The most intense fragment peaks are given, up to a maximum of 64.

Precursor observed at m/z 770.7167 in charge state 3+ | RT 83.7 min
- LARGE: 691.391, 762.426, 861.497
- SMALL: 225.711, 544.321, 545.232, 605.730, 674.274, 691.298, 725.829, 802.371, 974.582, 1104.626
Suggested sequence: [Carbamidomethyl]-SERDEKEFEELVAFIQQR 0.35
Neutral mass: 2309.128 Da
Annotated peaks:
- y4, 544.32
- b4, 545.23
- b5, 674.27
- y5, 691.39
- y6, 762.43
- b6, 802.37
- y7, 861.50
- y8, 974.58

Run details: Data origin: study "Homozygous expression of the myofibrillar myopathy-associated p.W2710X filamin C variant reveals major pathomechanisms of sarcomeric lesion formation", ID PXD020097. Source organism: Mus musculus. Experimental condition: material: soleus muscle fiber sarcoplasm, laser-microdissected; extract: tryptic digest. The protease here was trypsin. Acquired on Q Exactive.